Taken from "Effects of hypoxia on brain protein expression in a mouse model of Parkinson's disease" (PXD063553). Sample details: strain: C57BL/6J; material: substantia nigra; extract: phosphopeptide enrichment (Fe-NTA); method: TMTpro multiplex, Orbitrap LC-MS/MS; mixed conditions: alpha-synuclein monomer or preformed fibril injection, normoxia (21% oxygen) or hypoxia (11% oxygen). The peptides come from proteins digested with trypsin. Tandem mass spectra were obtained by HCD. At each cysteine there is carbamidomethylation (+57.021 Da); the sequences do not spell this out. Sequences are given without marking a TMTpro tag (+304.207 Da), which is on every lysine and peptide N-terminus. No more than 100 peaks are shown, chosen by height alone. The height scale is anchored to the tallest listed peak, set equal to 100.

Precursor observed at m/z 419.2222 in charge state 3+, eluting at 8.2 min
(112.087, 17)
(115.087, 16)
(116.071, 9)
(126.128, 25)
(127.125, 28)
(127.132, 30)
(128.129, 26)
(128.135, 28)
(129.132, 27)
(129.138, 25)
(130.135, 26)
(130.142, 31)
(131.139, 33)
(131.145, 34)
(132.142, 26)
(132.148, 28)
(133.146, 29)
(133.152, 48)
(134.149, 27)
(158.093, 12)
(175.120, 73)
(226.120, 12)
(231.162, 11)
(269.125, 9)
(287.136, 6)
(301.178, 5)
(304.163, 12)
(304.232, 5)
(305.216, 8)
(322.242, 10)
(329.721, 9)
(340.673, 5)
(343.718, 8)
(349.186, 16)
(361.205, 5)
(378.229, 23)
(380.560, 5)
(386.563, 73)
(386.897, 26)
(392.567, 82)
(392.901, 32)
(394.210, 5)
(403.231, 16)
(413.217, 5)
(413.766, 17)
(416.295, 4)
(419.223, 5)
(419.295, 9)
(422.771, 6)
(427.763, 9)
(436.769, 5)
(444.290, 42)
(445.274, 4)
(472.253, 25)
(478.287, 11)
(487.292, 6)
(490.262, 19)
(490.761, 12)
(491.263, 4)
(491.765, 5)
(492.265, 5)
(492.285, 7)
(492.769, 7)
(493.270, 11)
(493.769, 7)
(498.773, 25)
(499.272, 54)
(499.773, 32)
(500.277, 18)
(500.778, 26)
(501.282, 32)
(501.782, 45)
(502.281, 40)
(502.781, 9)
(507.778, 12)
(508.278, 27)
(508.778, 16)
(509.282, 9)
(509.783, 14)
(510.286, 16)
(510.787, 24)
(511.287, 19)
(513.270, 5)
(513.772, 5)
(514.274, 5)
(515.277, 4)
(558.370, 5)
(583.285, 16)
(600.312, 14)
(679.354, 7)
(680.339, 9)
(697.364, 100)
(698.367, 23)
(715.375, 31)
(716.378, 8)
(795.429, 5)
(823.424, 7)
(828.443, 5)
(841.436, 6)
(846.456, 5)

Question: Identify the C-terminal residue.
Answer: Arginine [R].

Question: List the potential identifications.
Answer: RPQS(ph)VER (confidence 0.99)

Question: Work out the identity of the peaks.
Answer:
* 697.364 = y6-H3PO4
* 386.563 = parent-H3PO4^3
* 175.120 = y1
* 133.152 = reporter
* 131.145 = reporter
* 131.139 = reporter
* 130.142 = reporter
* 127.132 = reporter
* 133.146 = reporter
* 128.135 = reporter
* 127.125 = reporter
* 132.148 = reporter
* 129.132 = reporter
* 134.149 = reporter
* 132.142 = reporter
* 130.135 = reporter
* 128.129 = reporter
* 386.897 = parent-H3PO4^3 13C
* 472.253 = y4-H3PO4
* 126.128 = reporter
* 129.138 = reporter
* 698.367 = y6-H3PO4 13C
* 378.229 = b4-H3PO4^2
* 112.087 = Imm-R-NH3
* 349.186 = y6-H3PO4^2
* 403.231 = y3
* 600.312 = y5-H3PO4
* 158.093 = y1-NH3
* 304.163 = y2
* 231.162 = b1^2
* 427.763 = b5-H3PO4^2
* 305.216 = whole tag
* 343.718 = b3^2
* 492.285 = b6-H3PO4^2
* 287.136 = y2-NH3
* 419.223 = parent^3
* 413.217 = parent-H2O^3
* 558.370 = b2

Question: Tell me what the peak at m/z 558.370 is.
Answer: m/z 558.370 represents b2, namely the first 2 residues (RP), charge 1+.